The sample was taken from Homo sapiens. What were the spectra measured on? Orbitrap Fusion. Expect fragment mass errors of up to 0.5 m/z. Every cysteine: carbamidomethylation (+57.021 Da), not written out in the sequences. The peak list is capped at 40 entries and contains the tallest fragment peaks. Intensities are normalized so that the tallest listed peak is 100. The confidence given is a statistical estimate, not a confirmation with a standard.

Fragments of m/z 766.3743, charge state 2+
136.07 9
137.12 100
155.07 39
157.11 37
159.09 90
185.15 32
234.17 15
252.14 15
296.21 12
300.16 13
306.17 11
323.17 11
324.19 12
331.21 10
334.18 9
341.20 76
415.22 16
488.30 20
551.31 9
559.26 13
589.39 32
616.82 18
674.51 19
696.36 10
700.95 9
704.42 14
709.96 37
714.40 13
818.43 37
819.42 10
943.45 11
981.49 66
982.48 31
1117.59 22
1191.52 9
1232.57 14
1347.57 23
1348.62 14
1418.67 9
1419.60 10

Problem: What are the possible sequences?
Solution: IADDK[Label:13C(6)15N(2)]YNDTFWK[Label:13C(6)15N(2)]
P(correct): 99%
Other contenders: none in contention

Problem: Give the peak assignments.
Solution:
* 136.07 = Y immonium
* 137.12 = y1-H2O
* 155.07 = y1
* 157.11 = a2
* 159.09 = W immonium
* 185.15 = b2
* 300.16 = b3
* 323.17 = y2-H2O
* 324.19 = y2-NH3
* 341.20 = y2
* 415.22 = b4
* 488.30 = y3
* 551.31 = b5
* 559.26 = y8++
* 589.39 = y4
* 616.82 = y9++
* 674.51 = y10++
* 696.36 = b6-H2O
* 700.95 = y11-H2O++
* 704.42 = y5
* 709.96 = y11++
* 714.40 = b6
* 818.43 = y6
* 819.42 = y6 M+1
* 943.45 = b8
* 981.49 = y7
* 982.48 = y7 M+1
* 1117.59 = y8
* 1191.52 = b10
* 1232.57 = y9
* 1347.57 = y10
* 1348.62 = y10 M+1
* 1418.67 = y11
* 1419.60 = y11 M+1

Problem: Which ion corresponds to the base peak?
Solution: The ion y1-H2O gives the peak at m/z 137.12; it corresponds to the last residue (K), charge 1+ after loss of water.

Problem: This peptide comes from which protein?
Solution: Endoplasmin (HSP90B1, P14625), residues 475 to 486.